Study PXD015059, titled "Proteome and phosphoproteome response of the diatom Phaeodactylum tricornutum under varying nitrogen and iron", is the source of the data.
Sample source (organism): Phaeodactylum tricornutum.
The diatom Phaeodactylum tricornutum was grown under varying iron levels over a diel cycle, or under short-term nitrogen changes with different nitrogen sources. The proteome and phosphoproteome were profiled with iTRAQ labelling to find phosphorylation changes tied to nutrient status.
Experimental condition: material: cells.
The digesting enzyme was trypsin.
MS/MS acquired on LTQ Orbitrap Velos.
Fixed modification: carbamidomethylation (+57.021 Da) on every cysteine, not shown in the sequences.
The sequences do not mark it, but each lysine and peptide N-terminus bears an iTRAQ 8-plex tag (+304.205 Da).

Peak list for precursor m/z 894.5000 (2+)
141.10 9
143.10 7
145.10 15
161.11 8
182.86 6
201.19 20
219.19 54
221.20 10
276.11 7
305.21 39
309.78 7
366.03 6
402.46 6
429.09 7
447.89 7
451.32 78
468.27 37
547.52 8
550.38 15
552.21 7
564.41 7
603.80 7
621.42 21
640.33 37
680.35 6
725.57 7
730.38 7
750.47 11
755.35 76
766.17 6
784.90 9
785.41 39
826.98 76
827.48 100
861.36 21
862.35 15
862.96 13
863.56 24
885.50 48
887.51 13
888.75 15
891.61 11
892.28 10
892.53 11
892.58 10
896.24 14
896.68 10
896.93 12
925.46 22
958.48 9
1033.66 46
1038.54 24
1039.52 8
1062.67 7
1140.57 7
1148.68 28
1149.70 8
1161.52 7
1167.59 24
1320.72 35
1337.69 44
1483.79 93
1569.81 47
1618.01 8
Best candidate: YGDDGILQ(+0.98)AVK, probability 0.99
Cleavages seen: 8 of 10; Source protein: Iron starvation induced protein (ISIP2A, B7FYL2); Organism: Phaeodactylum tricornutum; Neutral mass: 1786.985 Da; Stretches of unproven order: G2-D3, G5-I6
Assigned peaks: y(1) = 451.32, y(2) = 550.38, y(3) = 621.42, y(4) = 750.47, y(5) = 863.56, y(7) = 1033.66, y(8) = 1148.68, y(10) = 1320.72, b(1) = 468.27, b(3) = 640.33, b(4) = 755.35, b(6) = 925.46, b(7) = 1038.54, b(8) = 1167.59, b(10) = 1337.69, precursor-H2O++ = 885.50, whole tag = 305.21